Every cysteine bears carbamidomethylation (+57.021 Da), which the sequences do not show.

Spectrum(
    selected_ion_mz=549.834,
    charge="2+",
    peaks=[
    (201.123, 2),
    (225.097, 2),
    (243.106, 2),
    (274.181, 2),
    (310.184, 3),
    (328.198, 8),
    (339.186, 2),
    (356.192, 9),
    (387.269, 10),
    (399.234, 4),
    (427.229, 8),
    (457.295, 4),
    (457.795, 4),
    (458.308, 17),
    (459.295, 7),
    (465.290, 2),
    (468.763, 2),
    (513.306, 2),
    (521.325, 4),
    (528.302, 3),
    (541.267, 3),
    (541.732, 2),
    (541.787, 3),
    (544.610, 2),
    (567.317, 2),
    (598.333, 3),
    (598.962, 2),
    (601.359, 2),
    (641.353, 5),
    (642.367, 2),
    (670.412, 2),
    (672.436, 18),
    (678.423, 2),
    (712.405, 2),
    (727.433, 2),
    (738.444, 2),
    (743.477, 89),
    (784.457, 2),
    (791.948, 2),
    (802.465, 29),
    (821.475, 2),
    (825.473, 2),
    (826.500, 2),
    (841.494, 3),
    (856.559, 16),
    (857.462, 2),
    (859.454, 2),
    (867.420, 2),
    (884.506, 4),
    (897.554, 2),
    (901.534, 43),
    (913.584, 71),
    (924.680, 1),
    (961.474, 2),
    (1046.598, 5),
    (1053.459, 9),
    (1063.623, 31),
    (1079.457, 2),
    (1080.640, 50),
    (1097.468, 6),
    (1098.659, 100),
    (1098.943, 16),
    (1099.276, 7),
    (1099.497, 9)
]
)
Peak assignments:
mz,ion
387.269,y3
458.308,y4
672.436,y5
743.477,y6
856.559,y7
913.584,y8
457.295,y8++
521.325,y9++
243.106,b3
356.192,b4
427.229,b5
641.353,b6
712.405,b7
825.473,b8
225.097,b3-H2O
328.198,a4
399.234,a5
1098.659,parent
457.795,y8++ isotope
Best candidate: GQGIAK[hydroxyisobutyryl]ALVR
Match probability: 90%
Calculated mass: 1097.6557 Da
Intensity explained: 57%
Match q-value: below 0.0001
Neutral mass: 1097.653 Da

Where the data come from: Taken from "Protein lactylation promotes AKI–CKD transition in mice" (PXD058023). Sample from Mus musculus. Recorded for this sample: material: kidney. The peptides come from proteins digested with trypsin. Acquisition instrument: timsTOF Pro. Fragment m/z values are singly charged equivalents where a charge could be assigned, and as recorded otherwise.